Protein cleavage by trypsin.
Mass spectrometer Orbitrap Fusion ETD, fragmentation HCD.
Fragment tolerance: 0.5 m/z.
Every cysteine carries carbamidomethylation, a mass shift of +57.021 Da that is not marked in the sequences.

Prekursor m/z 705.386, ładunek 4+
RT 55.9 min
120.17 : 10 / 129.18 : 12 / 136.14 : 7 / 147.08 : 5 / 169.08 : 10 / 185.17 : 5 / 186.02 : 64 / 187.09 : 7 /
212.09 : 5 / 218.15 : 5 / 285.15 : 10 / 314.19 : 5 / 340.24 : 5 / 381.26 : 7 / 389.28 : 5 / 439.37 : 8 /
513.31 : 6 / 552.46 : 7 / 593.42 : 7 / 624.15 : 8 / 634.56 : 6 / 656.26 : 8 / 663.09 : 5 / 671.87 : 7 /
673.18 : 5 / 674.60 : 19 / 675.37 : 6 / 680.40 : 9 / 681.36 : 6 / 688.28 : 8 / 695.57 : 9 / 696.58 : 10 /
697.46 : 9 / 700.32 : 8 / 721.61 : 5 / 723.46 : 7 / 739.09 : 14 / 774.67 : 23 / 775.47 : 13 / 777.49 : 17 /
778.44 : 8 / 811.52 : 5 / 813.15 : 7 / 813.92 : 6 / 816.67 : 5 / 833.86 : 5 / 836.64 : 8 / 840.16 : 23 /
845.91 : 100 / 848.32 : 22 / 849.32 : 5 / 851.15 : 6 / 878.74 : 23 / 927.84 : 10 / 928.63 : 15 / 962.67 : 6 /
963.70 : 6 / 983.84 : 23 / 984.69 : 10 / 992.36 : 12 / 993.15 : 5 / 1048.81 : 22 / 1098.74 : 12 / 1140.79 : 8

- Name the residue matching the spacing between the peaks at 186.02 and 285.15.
  The interval measures 99.13 and matches valine (V), residue mass 99.07.

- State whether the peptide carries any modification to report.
  None.

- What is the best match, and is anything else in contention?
  ANVPNKVIQCFAETGQVQKIVLYAK
Estimated probability: 99%

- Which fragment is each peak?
  120.17,imm(F)
129.18,y1-H2O
136.14,imm(Y)
147.08,y1
169.08,b2-NH3
186.02,b2
218.15,y2
285.15,b3
381.26,y3
593.42,y5
671.87,b12++
674.60,y12++
723.46,b7
739.09,y13++
774.67,y14++
836.64,b8
845.91,y22+++
848.32,y15++
878.74,y23+++
927.84,y16++
962.67,y8
992.36,y17++
1048.81,y18++